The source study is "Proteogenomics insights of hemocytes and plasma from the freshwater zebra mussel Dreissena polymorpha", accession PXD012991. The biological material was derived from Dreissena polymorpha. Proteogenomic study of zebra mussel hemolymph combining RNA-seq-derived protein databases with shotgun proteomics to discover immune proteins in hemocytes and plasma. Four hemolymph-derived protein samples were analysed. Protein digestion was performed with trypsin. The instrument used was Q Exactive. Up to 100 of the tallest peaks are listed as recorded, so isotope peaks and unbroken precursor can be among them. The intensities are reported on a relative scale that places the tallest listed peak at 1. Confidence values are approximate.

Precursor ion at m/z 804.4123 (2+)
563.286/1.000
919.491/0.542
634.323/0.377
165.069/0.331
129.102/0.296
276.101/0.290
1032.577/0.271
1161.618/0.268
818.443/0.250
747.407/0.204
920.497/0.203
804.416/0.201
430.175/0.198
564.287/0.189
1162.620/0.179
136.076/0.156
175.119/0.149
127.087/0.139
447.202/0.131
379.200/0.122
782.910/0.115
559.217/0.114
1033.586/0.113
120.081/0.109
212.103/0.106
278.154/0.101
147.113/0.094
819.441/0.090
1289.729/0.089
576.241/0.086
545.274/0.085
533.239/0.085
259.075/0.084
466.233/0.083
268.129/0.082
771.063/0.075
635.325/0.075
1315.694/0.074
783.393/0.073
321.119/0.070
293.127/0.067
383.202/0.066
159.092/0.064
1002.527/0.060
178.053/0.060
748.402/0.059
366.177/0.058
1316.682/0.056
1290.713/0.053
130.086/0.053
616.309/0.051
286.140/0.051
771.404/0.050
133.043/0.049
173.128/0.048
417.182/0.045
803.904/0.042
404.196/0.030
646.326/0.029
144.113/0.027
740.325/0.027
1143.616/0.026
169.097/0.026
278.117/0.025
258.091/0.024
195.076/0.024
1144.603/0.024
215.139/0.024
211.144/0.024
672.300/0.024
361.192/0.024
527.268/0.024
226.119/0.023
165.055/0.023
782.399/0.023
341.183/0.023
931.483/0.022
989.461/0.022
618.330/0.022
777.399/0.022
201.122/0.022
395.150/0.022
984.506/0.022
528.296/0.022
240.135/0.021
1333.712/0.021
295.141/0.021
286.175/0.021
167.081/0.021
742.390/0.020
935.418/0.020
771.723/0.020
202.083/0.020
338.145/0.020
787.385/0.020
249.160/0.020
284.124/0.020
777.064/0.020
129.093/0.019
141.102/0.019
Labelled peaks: 129.102 -> y1-H2O, 130.086 -> y1-NH3, 141.102 -> int AP-CO, 147.113 -> y1, 169.097 -> int AP, 212.103 -> b2-CH4SO, 215.139 -> int IT, 258.091 -> b2-H2O, 259.075 -> b2-NH3, 268.129 -> int PST-H2O, 276.101 -> b2, 278.154 -> y2, 286.140 -> int PST, 286.175 -> int ITA, 361.192 -> y3-H2O, 379.200 -> y3, 383.202 -> b3-CH4SO, 417.182 -> int PSTM, 430.175 -> b3-NH3, 447.202 -> b3, 466.233 -> y4, 545.274 -> y5-H2O, 559.217 -> b4-NH3, 563.286 -> y5, 564.287 -> y5 13C, 576.241 -> b4, 616.309 -> y6-H2O, 634.323 -> y6, 635.325 -> y6 13C, 672.300 -> b5-NH3, 747.407 -> y7, 818.443 -> y8, 819.441 -> y8 13C, 919.491 -> y9, 920.497 -> y9 13C, 1032.577 -> y10, 1033.586 -> y10 13C, 1143.616 -> y11-H2O, 1161.618 -> y11, 1162.620 -> y11 13C, 1315.694 -> y12-NH3
Suggested sequence: M(+15.99)QK(+43.01)EITALAPSTMK
Est. probability: 90%
Formula: C67H118N18O23S2
Bonds covered: 12 of 13
Observed mass: 1606.810 Da
Stretches of unproven order: M1-Q2